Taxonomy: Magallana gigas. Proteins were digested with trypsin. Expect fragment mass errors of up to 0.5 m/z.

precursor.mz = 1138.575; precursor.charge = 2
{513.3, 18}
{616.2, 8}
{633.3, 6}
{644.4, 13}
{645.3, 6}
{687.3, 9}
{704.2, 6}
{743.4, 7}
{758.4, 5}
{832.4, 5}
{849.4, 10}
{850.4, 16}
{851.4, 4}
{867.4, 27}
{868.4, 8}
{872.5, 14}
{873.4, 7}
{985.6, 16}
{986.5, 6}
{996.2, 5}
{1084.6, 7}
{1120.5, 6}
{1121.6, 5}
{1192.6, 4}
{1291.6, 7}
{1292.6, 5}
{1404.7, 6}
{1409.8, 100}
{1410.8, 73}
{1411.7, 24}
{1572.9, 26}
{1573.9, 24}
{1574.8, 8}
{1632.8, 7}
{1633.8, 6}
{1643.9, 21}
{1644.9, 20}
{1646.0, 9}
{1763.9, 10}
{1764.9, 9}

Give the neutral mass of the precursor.
The expression (m/z − 1.00728) × 2 evaluates to 2275.135 Da.

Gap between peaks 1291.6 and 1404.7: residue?
A residue mass of 113.1, that of leucine or isoleucine (L/I), matches the observed gap of 113.1.

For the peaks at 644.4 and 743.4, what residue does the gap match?
Subtraction gives 99.0, which matches the residue mass of valine (V) (99.1).

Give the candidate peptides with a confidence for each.
SGC[Carbamidomethyl]TNIAYPDLVIEVMPAGLR - high, 99%

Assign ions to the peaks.
513.3 [y5], 644.4 [y6], 743.4 [y7], 872.5 [y8], 985.6 [y9], 1084.6 [y10], 1409.8 [y13], 1572.9 [y14], 1643.9 [y15], 633.3 [b6], 704.2 [b7], 867.4 [b8], 1192.6 [b11], 1291.6 [b12], 1404.7 [b13], 1632.8 [b15], 1763.9 [b16], 616.2 [b6-NH3], 687.3 [b7-NH3], 849.4 [b8-H2O], 850.4 [b8-NH3], 645.3 [y6 isotope], 851.4 [b8-NH3 isotope], 868.4 [b8 isotope], 873.4 [y8 isotope], 1292.6 [b12 isotope], 1410.8 [y13 isotope], 1573.9 [y14 isotope], 1633.8 [b15 isotope], 1644.9 [y15 isotope], 1764.9 [b16 isotope]

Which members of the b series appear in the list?
b6, b7, b8, b11, b12, b13, b15 and b16.

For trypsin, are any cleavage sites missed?
None.